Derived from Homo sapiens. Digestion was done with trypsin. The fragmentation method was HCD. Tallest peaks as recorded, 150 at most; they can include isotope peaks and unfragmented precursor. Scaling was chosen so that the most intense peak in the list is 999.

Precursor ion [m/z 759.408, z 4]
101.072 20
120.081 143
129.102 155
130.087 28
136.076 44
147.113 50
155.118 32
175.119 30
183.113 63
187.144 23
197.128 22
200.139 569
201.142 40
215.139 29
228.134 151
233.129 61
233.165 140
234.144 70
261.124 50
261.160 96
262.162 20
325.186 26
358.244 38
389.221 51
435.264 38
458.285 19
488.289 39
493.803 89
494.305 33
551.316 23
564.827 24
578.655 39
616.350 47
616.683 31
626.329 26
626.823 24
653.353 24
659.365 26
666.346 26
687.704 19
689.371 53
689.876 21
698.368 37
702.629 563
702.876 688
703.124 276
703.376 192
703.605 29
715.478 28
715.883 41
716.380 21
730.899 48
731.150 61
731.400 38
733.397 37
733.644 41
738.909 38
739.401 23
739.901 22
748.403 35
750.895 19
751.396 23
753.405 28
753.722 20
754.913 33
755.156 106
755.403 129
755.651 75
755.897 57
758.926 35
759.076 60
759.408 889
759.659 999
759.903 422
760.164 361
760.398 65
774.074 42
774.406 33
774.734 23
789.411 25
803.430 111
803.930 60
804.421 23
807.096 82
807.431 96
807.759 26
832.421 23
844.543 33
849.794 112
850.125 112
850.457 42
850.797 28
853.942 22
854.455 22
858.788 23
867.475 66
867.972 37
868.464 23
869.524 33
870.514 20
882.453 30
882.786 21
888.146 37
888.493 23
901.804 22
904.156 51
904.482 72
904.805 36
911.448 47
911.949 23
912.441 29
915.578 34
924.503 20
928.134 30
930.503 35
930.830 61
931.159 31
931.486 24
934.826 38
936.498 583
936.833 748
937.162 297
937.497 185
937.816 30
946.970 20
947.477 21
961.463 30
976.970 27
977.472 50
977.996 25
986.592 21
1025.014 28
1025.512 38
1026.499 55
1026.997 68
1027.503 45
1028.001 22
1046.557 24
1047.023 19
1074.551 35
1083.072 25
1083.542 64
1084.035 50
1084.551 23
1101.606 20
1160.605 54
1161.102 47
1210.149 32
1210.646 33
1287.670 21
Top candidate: NLPYKVTQDELKEVFEDAAEIRLVSK
Estimated confidence: 99%
Other candidates: nothing close
Modified residues: none | Theoretical neutral mass: 3033.6023 Da | Bonds covered: 17 of 25 | Species: Homo sapiens | Order not shown by the fragments: T7-D9, E10-L11, F15-E16, A19-E20, I21-V24
Identified fragments: [(101.072, "imm. Q"), (120.081, "imm. F"), (129.102, "y1-18"), (130.087, "y1-17"), (136.076, "imm. Y"), (147.113, "y1"), (200.139, "a2"), (201.142, "a2 iso1"), (215.139, "y4-17^2"), (228.134, "b2"), (233.129, "PY-28 internal"), (234.144, "y2"), (261.124, "PY internal"), (325.186, "b3"), (358.244, "y6^2"), (389.221, "PYK internal"), (458.285, "y8^2"), (488.289, "PYKV internal"), (493.803, "y9^2"), (494.305, "y9^2 iso1"), (551.316, "y10^2"), (578.655, "y15^3"), (616.350, "b5"), (659.365, "y17^3"), (689.371, "y12^2"), (689.876, "y12^2 iso1"), (702.629, "y24^4"), (702.876, "y24^4 iso1"), (703.124, "y24^4 iso2"), (703.376, "y24^4 iso3"), (715.478, "y6"), (730.899, "y25^4"), (731.150, "y25^4 iso1"), (731.400, "y25^4 iso2"), (738.909, "y13^2"), (754.913, "parent-18^4"), (755.156, "parent-17^4"), (755.403, "parent-17^4 iso1"), (755.651, "parent-17^4 iso2"), (755.897, "parent-17^4 iso3"), (759.408, "parent^4"), (759.659, "parent^4 iso1"), (759.903, "parent^4 iso2"), (774.074, "y20^3"), (774.406, "y20^3 iso1"), (774.734, "y20^3 iso2"), (803.430, "y14^2"), (803.930, "y14^2 iso1"), (807.096, "y21^3"), (807.431, "y21^3 iso1"), (807.759, "y21^3 iso2"), (849.794, "y22^3"), (850.125, "y22^3 iso1"), (850.457, "y22^3 iso2"), (850.797, "y22^3 iso3"), (867.475, "y15^2"), (867.972, "y15^2 iso1"), (904.156, "y23^3"), (936.498, "y24^3"), (936.833, "y24^3 iso1"), (937.162, "y24^3 iso2"), (937.497, "y24^3 iso3"), (986.592, "y9"), (1025.014, "b17^2"), (1025.512, "b17^2 iso1"), (1160.605, "y20^2"), (1161.102, "y20^2 iso1"), (1210.149, "y21^2"), (1210.646, "y21^2 iso1")]